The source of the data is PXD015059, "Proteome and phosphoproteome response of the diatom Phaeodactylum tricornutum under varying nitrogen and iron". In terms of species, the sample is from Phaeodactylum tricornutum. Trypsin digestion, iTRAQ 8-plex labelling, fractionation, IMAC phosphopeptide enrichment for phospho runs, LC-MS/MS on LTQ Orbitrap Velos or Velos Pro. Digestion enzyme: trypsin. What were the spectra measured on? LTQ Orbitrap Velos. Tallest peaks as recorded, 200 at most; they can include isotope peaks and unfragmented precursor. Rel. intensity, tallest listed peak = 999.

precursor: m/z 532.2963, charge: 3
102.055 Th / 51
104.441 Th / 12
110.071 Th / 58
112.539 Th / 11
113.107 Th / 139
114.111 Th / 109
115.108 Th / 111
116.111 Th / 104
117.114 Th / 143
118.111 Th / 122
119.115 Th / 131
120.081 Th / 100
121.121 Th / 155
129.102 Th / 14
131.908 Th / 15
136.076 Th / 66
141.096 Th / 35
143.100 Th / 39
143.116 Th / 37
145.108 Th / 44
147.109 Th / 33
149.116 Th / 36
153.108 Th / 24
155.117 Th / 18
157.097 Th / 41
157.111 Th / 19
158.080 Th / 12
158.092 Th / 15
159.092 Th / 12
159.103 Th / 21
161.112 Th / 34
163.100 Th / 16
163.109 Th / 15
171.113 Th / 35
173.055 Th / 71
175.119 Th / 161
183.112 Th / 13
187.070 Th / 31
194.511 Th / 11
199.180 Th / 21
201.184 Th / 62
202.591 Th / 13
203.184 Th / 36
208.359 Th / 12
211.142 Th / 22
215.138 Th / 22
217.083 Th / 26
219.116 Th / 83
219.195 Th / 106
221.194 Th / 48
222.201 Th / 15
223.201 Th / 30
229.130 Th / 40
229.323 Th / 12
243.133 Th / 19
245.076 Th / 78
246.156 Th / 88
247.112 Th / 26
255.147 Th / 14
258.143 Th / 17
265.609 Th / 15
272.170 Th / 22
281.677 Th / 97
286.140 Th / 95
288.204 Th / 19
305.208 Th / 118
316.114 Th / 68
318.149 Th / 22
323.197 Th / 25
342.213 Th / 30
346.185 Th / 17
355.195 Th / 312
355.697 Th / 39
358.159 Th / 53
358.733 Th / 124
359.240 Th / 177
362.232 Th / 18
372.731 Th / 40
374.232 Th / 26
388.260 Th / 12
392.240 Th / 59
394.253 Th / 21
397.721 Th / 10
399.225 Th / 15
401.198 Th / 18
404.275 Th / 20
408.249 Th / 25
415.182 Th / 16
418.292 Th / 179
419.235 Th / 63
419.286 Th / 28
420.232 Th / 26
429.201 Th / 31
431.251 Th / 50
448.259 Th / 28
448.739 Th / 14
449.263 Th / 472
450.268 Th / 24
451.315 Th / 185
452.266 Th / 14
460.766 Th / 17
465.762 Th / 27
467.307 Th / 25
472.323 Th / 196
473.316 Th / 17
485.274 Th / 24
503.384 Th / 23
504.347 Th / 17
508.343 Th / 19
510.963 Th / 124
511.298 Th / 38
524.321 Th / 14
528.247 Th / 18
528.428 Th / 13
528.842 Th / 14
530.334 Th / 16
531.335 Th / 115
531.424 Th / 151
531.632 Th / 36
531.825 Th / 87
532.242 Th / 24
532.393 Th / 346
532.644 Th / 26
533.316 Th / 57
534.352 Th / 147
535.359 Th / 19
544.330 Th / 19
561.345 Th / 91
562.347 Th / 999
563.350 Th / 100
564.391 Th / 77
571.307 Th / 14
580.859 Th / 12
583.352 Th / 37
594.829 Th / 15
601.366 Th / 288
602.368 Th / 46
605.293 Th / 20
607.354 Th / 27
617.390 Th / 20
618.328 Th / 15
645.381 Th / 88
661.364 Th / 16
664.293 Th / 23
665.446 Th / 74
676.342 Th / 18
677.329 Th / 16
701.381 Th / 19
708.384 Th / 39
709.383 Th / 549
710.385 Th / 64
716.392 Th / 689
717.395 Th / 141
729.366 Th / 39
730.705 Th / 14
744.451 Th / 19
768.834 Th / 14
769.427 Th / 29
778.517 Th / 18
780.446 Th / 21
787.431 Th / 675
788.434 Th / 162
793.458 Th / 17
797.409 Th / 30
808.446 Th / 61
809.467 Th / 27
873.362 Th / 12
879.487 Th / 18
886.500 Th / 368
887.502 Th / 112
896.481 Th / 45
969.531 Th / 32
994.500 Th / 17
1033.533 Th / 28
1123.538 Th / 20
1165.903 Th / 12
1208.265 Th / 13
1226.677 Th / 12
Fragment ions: 175.12: y1, 246.16: y2, 359.24: y3, 472.32: y4, 601.37: y5, 716.39: y6, 787.43: y7, 886.50: y8, 1033.53: y9, 392.24: b1, 449.26: b2, 562.35: b3, 709.38: b4, 808.45: b5, 879.49: b6, 158.09: y1-NH3, 229.13: y2-NH3, 342.21: y3-NH3, 583.35: y5-H2O, 769.43: y7-H2O, 969.53: y9-CH4SO, 431.25: b2-H2O, 744.45: b5-CH4SO, 534.35: a3, 510.96: precursor-CH4SO+++, 143.12: internal GL-CO, 171.11: internal GL, 187.07: internal AD, 215.14: internal EI-CO, 217.08: internal DE-CO, 219.12: internal M[+15.9949]V-CO, 243.13: internal EI, 245.08: internal DE, 247.11: internal M[+15.9949]V, 286.14: internal VAD, 316.11: internal ADE, 318.15: internal GLM[+15.9949], 358.16: internal DEI, 415.18: internal VADE, 102.06: Imm-E, 113.11: reporter, 114.11: reporter, 115.11: reporter, 116.11: reporter, 117.11: reporter, 118.11: reporter, 119.12: reporter, 121.12: reporter, 450.27: b2 M+1, 511.30: precursor-CH4SO+++ M+1, 535.36: a3 M+1, 563.35: b3 M+1, 602.37: y5 M+1, 710.39: b4 M+1, 717.40: y6 M+1, 788.43: y7 M+1, 887.50: y8 M+1
Match: [+304.2054]-SGLM[+15.9949]VADEIIAR, probability 99%
Modified residues: an iTRAQ 8-plex tag on the N-terminus and oxidation on M4
Molecular formula: C61[13C]7H119N18[15N]O22S
Error: -2.0 ppm
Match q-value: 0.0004
Protein: Zeta-carotene desaturase, chloroplastic/chromoplastic (ZDS, B7FPC4)
Protein positions: 552-563
Measured neutral mass: 1593.867 Da